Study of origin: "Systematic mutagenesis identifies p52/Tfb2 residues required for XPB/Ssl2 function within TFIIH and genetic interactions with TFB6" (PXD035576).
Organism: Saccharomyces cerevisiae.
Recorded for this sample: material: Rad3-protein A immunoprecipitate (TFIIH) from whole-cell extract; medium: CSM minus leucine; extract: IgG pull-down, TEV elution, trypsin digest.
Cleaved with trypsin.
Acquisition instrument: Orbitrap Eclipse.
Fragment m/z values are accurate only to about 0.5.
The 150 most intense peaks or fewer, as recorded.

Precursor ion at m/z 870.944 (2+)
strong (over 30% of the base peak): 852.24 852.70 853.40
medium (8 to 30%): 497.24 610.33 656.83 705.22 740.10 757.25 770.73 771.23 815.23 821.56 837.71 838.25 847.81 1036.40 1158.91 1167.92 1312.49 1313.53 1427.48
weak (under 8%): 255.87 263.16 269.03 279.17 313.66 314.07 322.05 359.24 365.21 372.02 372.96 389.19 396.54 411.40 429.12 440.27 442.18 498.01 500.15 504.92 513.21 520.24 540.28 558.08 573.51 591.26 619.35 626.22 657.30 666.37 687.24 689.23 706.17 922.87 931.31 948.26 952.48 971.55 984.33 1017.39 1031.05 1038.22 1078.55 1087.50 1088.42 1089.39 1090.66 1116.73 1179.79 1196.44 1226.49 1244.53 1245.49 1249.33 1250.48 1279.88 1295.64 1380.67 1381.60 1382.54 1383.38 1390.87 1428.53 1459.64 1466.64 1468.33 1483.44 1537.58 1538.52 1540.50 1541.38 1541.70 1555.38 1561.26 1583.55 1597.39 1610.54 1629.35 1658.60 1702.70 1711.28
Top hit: TVIDPEDTIFIGNVAH
Estimated confidence: near certain, 99%
Modified residues: none; Molecular formula: C78H121N19O26; Monoisotopic mass: 1739.8730 Da; Backbone bonds with an ion: 8 of 15; Protein match: Single-stranded nucleic acid-binding protein (SBP1, P10080); Species: Saccharomyces cerevisiae; Observed mass: 1739.873 Da
Peaks accounted for:
440.27  y4
497.24  y5
610.33  y6
757.25  y7
971.55  y9
1312.49  y12
656.83  y12^2
1427.48  y13
770.73  y14^2
429.12  b4
984.33  b9
1244.53  b11
1295.64  y12-NH3
705.22  y13-H2O^2
1226.49  b11-H2O
853.40  b8-H2O or y8-NH3
1313.53  y12 13C
1428.53  y13 13C